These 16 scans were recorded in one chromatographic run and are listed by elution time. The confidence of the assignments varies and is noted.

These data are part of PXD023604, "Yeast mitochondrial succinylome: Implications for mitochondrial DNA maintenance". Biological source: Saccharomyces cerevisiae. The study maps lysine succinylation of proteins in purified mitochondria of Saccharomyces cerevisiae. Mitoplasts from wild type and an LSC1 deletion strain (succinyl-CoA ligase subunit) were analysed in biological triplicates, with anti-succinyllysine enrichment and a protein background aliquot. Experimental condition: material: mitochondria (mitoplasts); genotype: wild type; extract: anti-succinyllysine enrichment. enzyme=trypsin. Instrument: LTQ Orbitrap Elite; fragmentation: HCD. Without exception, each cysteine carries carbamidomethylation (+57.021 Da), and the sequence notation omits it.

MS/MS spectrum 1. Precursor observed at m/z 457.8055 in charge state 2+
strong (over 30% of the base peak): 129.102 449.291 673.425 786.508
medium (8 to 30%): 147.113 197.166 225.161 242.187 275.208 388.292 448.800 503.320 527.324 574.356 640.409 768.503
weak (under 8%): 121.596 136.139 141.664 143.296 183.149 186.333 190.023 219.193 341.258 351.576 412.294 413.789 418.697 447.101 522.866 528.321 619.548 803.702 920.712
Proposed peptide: KIVADLKK - 99%
Error: +0.4 ppm
Intensity explained: 85%
Cleavages seen: 7 of 7
Measured neutral mass: 913.596 Da
Residues the ladder does not order: none
Fragment assignments: [(673.43, "y6"), (129.10, "y1-H2O"), (449.29, "precursor-NH3++"), (786.51, "y7"), (242.19, "b2"), (527.32, "b5"), (388.29, "y3"), (574.36, "y5"), (147.11, "y1"), (640.41, "b6"), (768.50, "b7"), (448.80, "precursor-H2O++"), (503.32, "y4"), (225.16, "b2-NH3"), (275.21, "y2"), (412.29, "b4"), (341.26, "b3")]

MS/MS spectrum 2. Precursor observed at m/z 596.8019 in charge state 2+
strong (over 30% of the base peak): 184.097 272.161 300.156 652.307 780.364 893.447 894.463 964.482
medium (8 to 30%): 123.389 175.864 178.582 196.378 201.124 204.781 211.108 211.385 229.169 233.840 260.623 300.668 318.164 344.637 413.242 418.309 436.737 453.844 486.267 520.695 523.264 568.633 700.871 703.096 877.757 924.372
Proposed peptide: K(succ)AIQEYNAR - 99%
Error: +0.7 ppm
Intensity explained: 55%
Cleavages seen: 5 of 8
Measured neutral mass: 1191.589 Da
Residues the ladder does not order: Y6-R9
Fragment assignments: [(893.45, "y7"), (780.36, "y6"), (300.16, "b2"), (272.16, "a2"), (652.31, "y5"), (964.48, "y8"), (413.24, "b3"), (201.12, "a1"), (523.26, "y4")]

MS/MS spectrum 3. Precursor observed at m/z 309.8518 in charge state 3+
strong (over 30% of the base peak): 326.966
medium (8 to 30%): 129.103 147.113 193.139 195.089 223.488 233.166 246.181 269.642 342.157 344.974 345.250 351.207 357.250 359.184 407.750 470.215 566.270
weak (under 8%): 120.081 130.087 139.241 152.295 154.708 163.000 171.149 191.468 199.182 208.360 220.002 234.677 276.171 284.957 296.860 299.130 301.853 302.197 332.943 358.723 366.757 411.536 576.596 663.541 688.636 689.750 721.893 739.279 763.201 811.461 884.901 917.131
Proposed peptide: GHFQLVVK - 99%
Error: -0.2 ppm
Intensity explained: 30%
Cleavages seen: 6 of 7
Measured neutral mass: 926.534 Da
Residues the ladder does not order: G1-H2
Fragment assignments: [(246.18, "y2"), (470.22, "b4"), (147.11, "y1"), (345.25, "y3"), (342.16, "b3"), (566.27, "b5-NH3"), (129.10, "y1-H2O"), (195.09, "b2"), (130.09, "y1-NH3"), (358.72, "y6-NH3++"), (120.08, "imm(F)")]

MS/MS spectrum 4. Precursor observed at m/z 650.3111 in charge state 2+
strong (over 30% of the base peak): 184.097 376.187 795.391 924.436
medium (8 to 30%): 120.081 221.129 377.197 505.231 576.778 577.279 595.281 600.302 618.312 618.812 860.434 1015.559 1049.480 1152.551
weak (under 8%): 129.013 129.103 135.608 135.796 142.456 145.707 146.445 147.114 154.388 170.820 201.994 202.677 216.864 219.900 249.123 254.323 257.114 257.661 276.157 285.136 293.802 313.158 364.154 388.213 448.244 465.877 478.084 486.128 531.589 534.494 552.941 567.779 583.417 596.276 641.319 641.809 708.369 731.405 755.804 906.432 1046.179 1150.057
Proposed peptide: FK(succ)ESLM(ox)ATEK - 99%
Error: +0.9 ppm
Intensity explained: 65%
Cleavages seen: 9 of 9
Measured neutral mass: 1298.608 Da
Residues the ladder does not order: none
Fragment assignments: [(924.44, "y8"), (376.19, "b2"), (795.39, "y7"), (618.81, "precursor-CH4SO++ iso1"), (860.43, "y8-CH4SO"), (618.31, "precursor-CH4SO++"), (120.08, "imm(F)"), (577.28, "y9++ iso1"), (576.78, "y9++"), (505.23, "b3"), (1152.55, "y9"), (595.28, "y5"), (377.20, "y3"), (641.81, "precursor-NH3++"), (448.24, "y4"), (906.43, "y8-H2O"), (147.11, "y1"), (708.37, "y6"), (129.10, "y1-H2O"), (567.78, "y9-H2O++"), (276.16, "y2")]

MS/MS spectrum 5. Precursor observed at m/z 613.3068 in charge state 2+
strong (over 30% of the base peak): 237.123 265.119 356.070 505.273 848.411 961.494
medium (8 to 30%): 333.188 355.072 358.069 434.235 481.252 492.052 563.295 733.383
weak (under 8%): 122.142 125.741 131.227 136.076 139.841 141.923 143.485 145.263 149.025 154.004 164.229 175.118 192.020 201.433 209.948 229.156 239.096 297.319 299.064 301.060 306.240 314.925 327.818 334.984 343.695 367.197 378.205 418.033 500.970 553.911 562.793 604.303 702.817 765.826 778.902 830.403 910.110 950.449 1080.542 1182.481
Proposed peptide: TYIDK(succ)ATGTR - 99%
Error: +0.3 ppm
Intensity explained: 69%
Cleavages seen: 8 of 9
Measured neutral mass: 1224.599 Da
Residues the ladder does not order: T1-Y2
Fragment assignments: [(237.12, "a2"), (961.49, "y8"), (848.41, "y7"), (265.12, "b2"), (505.27, "y5"), (481.25, "y8++"), (733.38, "y6"), (434.24, "y4"), (333.19, "y3"), (378.21, "b3"), (136.08, "imm(Y)"), (175.12, "y1"), (950.45, "b8"), (830.40, "y7-H2O"), (604.30, "precursor-H2O++"), (367.20, "y6++")]

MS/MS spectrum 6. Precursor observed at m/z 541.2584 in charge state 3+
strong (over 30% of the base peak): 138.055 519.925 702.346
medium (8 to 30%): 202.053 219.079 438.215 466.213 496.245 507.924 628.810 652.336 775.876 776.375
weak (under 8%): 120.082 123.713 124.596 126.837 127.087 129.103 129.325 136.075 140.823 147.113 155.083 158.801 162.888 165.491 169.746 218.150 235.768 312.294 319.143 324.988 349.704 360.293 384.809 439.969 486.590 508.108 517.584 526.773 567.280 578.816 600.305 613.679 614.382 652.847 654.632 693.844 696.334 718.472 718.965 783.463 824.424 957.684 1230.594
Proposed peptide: AM(ox)FGFK(succ)KEEGYAK - 90%; else AM(ox)FGFKK(succ)EEGYAK - 5%
Error: +2.4 ppm
Intensity explained: 59%
Cleavages seen: 10 of 12
Measured neutral mass: 1620.753 Da
Residues the ladder does not order: E9-Y11
Fragment assignments, taking the likeliest candidate: [(702.35, "y11++"), (519.93, "precursor-CH4SO+++"), (219.08, "b2"), (628.81, "y10++"), (776.38, "y12++ iso1"), (775.88, "y12++"), (517.58, "y12+++"), (696.33, "y6"), (824.42, "y7"), (147.11, "y1"), (600.31, "y9++"), (218.15, "y2"), (526.77, "y8++"), (693.84, "y11-NH3++"), (155.08, "b2-CH4SO"), (567.28, "y5"), (129.10, "y1-H2O"), (120.08, "imm(F)"), (136.08, "imm(Y)")]

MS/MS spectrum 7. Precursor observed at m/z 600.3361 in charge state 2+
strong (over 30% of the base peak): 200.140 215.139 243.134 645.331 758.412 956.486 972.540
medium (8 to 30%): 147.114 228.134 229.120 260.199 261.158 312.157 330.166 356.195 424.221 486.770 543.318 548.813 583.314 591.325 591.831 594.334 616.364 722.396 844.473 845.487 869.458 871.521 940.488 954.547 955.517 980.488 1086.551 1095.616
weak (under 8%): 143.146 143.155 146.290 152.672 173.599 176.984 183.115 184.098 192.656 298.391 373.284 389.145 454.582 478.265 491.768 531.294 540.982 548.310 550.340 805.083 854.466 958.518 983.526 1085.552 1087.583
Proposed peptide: NIQK(succ)NELLK - 99%
Error: +1.6 ppm
Intensity explained: 53%
Cleavages seen: 7 of 8
Measured neutral mass: 1198.658 Da
Residues the ladder does not order: N5-E6
Fragment assignments: [(972.54, "y7"), (200.14, "a2"), (215.14, "internal EL-CO"), (243.13, "internal EL"), (844.47, "y6"), (228.13, "b2"), (955.52, "y7-NH3"), (486.77, "y7++"), (616.36, "y5"), (147.11, "y1"), (591.83, "precursor-NH3++"), (260.20, "y2"), (543.32, "y8++"), (940.49, "b7"), (954.55, "y7-H2O"), (356.20, "b3"), (591.33, "precursor-H2O++"), (478.27, "y7-NH3++"), (373.28, "y3")]

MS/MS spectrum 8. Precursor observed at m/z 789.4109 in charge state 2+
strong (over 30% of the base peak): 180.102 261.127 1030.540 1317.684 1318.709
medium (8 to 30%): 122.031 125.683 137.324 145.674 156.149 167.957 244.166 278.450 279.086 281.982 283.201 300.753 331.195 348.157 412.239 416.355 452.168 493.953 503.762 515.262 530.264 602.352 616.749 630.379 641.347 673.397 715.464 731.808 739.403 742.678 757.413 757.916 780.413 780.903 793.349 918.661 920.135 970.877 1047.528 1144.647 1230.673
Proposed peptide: IM(ox)SSIEK(succ)AASLSPK - 99%
Error: +3.4 ppm
Intensity explained: 49%
Cleavages seen: 7 of 13
Measured neutral mass: 1576.807 Da
Residues the ladder does not order: I1-M2, S4-I5, E6-K7, A9-L11, P13-K14
Fragment assignments: [(1317.68, "y12"), (261.13, "b2"), (1030.54, "y9"), (673.40, "y7"), (780.90, "precursor-NH3++"), (244.17, "y2"), (602.35, "y6"), (780.41, "precursor-H2O++"), (757.92, "precursor-CH4SO++ iso1"), (1230.67, "y11"), (331.20, "y3"), (530.26, "b5-H2O"), (757.41, "precursor-CH4SO++"), (348.16, "b3")]

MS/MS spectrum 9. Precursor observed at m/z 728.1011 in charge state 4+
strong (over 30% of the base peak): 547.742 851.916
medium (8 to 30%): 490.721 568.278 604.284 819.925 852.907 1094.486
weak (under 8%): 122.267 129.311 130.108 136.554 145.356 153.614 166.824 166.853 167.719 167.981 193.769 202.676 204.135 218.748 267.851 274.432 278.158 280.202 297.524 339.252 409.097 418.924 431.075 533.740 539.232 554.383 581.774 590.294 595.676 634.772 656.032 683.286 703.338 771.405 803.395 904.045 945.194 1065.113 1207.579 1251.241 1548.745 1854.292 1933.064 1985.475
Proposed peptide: TGHGHVNYNNIPSVM(ox)YSHPEVAWVGK - 60%; else another sequence or form - 40%
Measured neutral mass: 2908.375 Da
Fragment assignments: [(851.92, "y15++"), (547.74, "b10++"), (1094.49, "b10"), (604.28, "b11++"), (568.28, "y15+++"), (819.93, "y15-CH4SO++"), (490.72, "b9++"), (703.34, "b7"), (1207.58, "b11"), (771.41, "y7-NH3"), (539.23, "b10-NH3++"), (803.40, "y14++"), (204.14, "y2")]

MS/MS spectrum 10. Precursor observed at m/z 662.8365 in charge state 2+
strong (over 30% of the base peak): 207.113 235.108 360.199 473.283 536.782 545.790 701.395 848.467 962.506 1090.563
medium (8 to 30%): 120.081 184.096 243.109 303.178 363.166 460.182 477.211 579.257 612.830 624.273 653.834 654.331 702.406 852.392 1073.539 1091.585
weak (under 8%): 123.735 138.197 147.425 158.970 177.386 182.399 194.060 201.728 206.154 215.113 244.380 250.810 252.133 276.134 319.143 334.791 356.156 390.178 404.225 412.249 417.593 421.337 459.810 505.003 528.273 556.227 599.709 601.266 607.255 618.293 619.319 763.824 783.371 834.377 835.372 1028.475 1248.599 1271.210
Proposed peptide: SFQNFK(succ)IGGAR - 99%
Error: +1.0 ppm
Intensity explained: 77%
Cleavages seen: 8 of 10
Measured neutral mass: 1323.658 Da
Residues the ladder does not order: G9-R11
Fragment assignments: [(962.51, "y8"), (360.20, "y4"), (701.40, "y6"), (207.11, "a2"), (473.28, "y5"), (1090.56, "y9"), (848.47, "y7"), (545.79, "y9++"), (235.11, "b2"), (1073.54, "y9-NH3"), (654.33, "precursor-H2O++ iso1"), (624.27, "b5"), (363.17, "b3"), (653.83, "precursor-H2O++"), (477.21, "b4"), (243.11, "internal QN"), (460.18, "b4-NH3"), (303.18, "y3"), (852.39, "b6"), (120.08, "imm(F)"), (619.32, "y10++"), (607.26, "b5-NH3"), (834.38, "b6-H2O"), (215.11, "internal QN-CO"), (390.18, "internal FQN"), (276.13, "internal FQ"), (618.29, "internal QNFK(succ)")]

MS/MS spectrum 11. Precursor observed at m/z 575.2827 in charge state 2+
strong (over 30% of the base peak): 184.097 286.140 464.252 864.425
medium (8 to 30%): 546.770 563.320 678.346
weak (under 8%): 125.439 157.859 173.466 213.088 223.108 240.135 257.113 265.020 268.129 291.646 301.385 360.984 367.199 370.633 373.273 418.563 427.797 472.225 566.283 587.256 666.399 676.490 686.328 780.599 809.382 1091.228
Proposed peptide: GK(succ)WDVPGYK - 99%
Error: +0.5 ppm
Intensity explained: 69%
Cleavages seen: 6 of 8
Measured neutral mass: 1148.551 Da
Residues the ladder does not order: G7-K9
Fragment assignments: [(864.43, "y7"), (286.14, "b2"), (464.25, "y4"), (678.35, "y6"), (563.32, "y5"), (546.77, "y8++"), (268.13, "b2-H2O"), (472.23, "b3"), (367.20, "y3"), (566.28, "precursor-H2O++")]

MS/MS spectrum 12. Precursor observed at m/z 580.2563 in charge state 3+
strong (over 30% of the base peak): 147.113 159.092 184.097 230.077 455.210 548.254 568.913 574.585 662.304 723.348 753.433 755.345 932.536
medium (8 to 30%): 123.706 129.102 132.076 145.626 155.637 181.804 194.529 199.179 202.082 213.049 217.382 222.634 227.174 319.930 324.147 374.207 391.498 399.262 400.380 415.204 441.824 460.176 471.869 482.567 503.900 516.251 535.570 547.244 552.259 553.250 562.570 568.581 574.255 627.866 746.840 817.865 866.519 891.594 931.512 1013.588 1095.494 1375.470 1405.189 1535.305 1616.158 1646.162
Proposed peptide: DNWK(succ)WHM(ox)YDTVK - 90%
Error: +0.8 ppm
Intensity explained: 49%
Cleavages seen: 5 of 11
Measured neutral mass: 1737.747 Da
Residues the ladder does not order: D1-N2, H6-V11
Fragment assignments: [(548.25, "y8++"), (755.35, "y10++"), (662.30, "y9++"), (159.09, "imm(W)"), (574.59, "precursor-NH3+++"), (723.35, "y10-CH4SO++"), (230.08, "b2"), (455.21, "y7++"), (147.11, "y1"), (516.25, "y8-CH4SO++"), (746.84, "y10-NH3++"), (202.08, "a2"), (213.05, "b2-NH3"), (574.26, "precursor-H2O+++"), (1095.49, "y8"), (129.10, "y1-H2O"), (552.26, "internal K(succ)WH"), (324.15, "internal WH"), (503.90, "y10+++")]

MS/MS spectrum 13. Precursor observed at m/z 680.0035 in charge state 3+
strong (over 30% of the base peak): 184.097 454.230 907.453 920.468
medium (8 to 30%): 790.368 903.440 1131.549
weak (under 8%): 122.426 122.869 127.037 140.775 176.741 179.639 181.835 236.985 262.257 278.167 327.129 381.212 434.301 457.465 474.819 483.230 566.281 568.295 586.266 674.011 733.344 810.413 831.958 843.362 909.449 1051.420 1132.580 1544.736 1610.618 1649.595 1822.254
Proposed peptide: M(ox)TSHLFGLK(succ)PNDTVSFK - 90%
Error: +0.5 ppm
Intensity explained: 56%
Cleavages seen: 7 of 16
Measured neutral mass: 2036.989 Da
Residues the ladder does not order: M1-L5, N11-V14, S15-K17
Fragment assignments: [(907.45, "y8"), (454.23, "y8++"), (903.44, "b8"), (1131.55, "b9"), (790.37, "b7"), (810.41, "y7"), (568.30, "y9++"), (733.34, "b6"), (327.13, "internal PND"), (586.27, "b5"), (674.01, "precursor-H2O+++"), (381.21, "y3"), (566.28, "b9++")]

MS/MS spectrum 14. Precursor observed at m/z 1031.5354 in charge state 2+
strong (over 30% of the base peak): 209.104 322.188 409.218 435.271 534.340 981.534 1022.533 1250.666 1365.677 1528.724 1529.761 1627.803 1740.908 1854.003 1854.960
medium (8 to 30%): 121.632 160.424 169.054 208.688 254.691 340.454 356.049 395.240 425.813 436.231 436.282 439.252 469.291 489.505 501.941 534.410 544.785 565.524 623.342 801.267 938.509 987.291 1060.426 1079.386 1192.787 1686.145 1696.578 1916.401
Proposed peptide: HALIVYDDLSK(succ)QAVAYR - 90%
Error: +1.5 ppm
Intensity explained: 46%
Cleavages seen: 7 of 16
Measured neutral mass: 2061.056 Da
Residues the ladder does not order: H1-A2, D7-L9, S10-V14, A15-R17
Fragment assignments: [(209.10, "b2"), (435.27, "b4"), (1528.72, "y12"), (1627.80, "y13"), (322.19, "b3"), (534.34, "b5"), (1022.53, "y8"), (1740.91, "y14"), (409.22, "y3"), (1365.68, "y11")]

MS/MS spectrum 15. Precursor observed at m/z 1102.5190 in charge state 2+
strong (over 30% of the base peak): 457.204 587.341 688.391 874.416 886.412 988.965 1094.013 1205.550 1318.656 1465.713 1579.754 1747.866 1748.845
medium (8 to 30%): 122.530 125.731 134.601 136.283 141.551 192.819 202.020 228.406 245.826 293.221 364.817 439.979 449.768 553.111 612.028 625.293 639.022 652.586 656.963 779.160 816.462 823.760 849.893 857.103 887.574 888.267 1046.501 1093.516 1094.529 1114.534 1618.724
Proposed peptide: LNGGDPANFLDCGGGATPETIK - 90%
Error: +0.9 ppm
Intensity explained: 57%
Cleavages seen: 10 of 21
Measured neutral mass: 2203.023 Da
Residues the ladder does not order: L1-N2, G3-D5, P6-A7, C12-G14, G15-A16, P18-K22
Fragment assignments: [(874.42, "y17++"), (587.34, "y5"), (1205.55, "y12"), (1094.01, "precursor-NH3++"), (457.20, "b5"), (1318.66, "y13"), (1747.87, "y17"), (1579.75, "y15"), (988.97, "y20++"), (688.39, "y6"), (1465.71, "y14"), (886.41, "b9"), (1114.53, "b11"), (625.29, "b7"), (1093.52, "precursor-H2O++"), (816.46, "y8")]

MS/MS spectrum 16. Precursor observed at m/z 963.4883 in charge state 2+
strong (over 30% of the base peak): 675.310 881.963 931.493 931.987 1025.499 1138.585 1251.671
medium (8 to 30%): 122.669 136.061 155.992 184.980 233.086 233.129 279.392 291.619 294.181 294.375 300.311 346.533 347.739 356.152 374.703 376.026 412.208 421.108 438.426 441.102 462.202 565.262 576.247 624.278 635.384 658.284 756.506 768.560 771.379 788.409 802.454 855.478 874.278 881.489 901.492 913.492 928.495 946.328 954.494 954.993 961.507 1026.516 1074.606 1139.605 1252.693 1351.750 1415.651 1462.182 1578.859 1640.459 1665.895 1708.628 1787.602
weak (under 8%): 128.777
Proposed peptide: YPSNNVLLGM(ox)ADK(succ)LFK - 95%
Error: +0.8 ppm
Intensity explained: 61%
Cleavages seen: 10 of 15
Measured neutral mass: 1924.962 Da
Residues the ladder does not order: G9-D12, K13-L14, F15-K16
Fragment assignments: [(931.99, "precursor-CH4SO++ iso1"), (931.49, "precursor-CH4SO++"), (1251.67, "y10"), (1025.50, "y8"), (1138.59, "y9"), (675.31, "b6"), (881.96, "y15++"), (954.99, "precursor-NH3++"), (788.41, "b7"), (771.38, "b7-NH3"), (901.49, "b8"), (1578.86, "y13"), (635.38, "y4"), (1665.90, "y14"), (233.13, "a2"), (576.25, "b5"), (954.49, "precursor-H2O++"), (462.20, "b4"), (961.51, "y8-CH4SO"), (294.18, "y2"), (658.28, "b6-NH3")]